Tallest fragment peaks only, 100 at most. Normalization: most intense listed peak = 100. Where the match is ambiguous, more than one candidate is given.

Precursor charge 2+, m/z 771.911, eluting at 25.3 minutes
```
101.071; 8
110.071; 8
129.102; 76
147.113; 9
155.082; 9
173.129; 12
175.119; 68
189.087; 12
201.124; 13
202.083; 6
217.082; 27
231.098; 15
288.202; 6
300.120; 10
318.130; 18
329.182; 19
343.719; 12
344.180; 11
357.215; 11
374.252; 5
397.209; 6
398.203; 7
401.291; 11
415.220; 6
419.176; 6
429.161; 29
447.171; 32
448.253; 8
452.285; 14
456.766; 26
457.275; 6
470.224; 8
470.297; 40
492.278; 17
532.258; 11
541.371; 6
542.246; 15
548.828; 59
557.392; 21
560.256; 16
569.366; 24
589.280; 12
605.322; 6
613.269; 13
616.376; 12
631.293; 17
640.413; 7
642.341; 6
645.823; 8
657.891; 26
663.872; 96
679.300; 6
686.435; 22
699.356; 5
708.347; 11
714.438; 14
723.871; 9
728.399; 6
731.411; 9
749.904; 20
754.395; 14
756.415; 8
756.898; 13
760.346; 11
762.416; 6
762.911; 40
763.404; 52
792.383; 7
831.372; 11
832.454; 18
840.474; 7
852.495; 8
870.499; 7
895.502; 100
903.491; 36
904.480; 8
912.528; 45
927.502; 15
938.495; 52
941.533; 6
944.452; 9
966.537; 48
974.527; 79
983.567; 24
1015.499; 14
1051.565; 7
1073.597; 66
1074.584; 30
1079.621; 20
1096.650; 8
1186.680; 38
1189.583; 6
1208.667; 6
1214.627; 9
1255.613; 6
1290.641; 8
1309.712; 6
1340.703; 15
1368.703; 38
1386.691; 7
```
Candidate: SETELAPEERLLR 0.99
Modifications: none | Share of listed intensity explained: 49% | Protein match: DNA-directed RNA polymerase subunit beta (rpoB, B2UQY2) | Precursor neutral mass: 1541.807 Da | Stretches of unproven order: P7-E8
Interpreted peaks:
y1: 175.119
a2: 189.087
b2: 217.082
ET internal: 231.098
y2: 288.202
b3-18: 300.120
b3: 318.130
TEL internal: 344.180
y3: 401.291
TELA internal: 415.220
a4: 419.176
b4-18: 429.161
b4: 447.171
y7-17^2: 448.253
y7^2: 456.766
a5: 532.258
b5-18: 542.246
y9^2: 548.828
y4: 557.392
b5: 560.256
b6: 631.293
y11^2: 663.872
y5: 686.435
y12^2: 728.399
precursor-18^2: 762.911
precursor-17^2: 763.404
y7-17: 895.502
y7: 912.528
y8-17: 966.537
y8: 983.567
y9-17: 1079.621
y9: 1096.650
y10-17: 1208.667
b11: 1255.613
y11-17: 1309.712
a12: 1340.703
b12: 1368.703
Likely also present: DLKLVAATDAERLK, charge 2, m/z 771.95; its peaks: y1 147.113, b3 357.215, b4 470.297, b5 569.366, y5 616.376, y7 832.454, y8 903.491, y9 974.527, y10 1073.597, y11 1186.680

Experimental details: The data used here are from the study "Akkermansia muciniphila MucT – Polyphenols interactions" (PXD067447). organism=Akkermansia muciniphila ATCC BAA-835. Experimental condition: strain: MucT (ATCC BAA-835); material: cells; medium: basal medium; treatment: vehicle control; time: 12 h. Peptides were produced with trypsin as the protease. The spectra come from Orbitrap Exploris 480, and fragmentation was by HCD.